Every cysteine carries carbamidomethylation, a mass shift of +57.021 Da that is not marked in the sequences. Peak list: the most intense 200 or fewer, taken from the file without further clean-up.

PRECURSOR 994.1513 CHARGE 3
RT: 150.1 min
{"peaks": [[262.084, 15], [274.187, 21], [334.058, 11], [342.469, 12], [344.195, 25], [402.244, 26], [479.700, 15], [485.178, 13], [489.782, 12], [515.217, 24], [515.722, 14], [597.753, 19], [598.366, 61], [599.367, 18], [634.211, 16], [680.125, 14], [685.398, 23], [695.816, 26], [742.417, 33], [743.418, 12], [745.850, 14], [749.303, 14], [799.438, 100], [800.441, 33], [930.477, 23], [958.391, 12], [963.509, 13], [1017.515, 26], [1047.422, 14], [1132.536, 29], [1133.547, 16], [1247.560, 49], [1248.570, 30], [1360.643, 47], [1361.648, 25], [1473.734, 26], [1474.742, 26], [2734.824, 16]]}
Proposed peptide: CTQDELAASAFLTVLLDDSMGGSPVQVR (prob. 99%)
PTMs: only the fixed ones
Monoisotopic mass: 2979.4318 Da
Precursor mass error: +0.1 ppm
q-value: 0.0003
Precursor neutral mass: 2979.432 Da
Residues the ladder does not order: C1-T2, Q3-E5, L6-V14, P24-V25, V27-R28
Annotation: [(799.438, "y8"), (598.366, "y5"), (1247.560, "y12"), (1360.643, "y13"), (800.441, "y8 13C"), (742.417, "y7"), (1248.570, "y12 13C"), (1132.536, "y11"), (1017.515, "y10"), (1473.734, "y14"), (1474.742, "y14 13C"), (402.244, "y3"), (1361.648, "y13 13C"), (930.477, "y9"), (685.398, "y6"), (274.187, "y2"), (599.367, "y5 13C"), (634.211, "b5"), (1133.547, "y11 13C"), (262.084, "b2"), (743.418, "y7 13C"), (958.391, "b9-H2O")]

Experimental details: In terms of species, the sample is from Sparus aurata. Experimental condition: material: skin mucus; treatment: hypoxia. enzyme=trypsin. Which instrument? Q Exactive.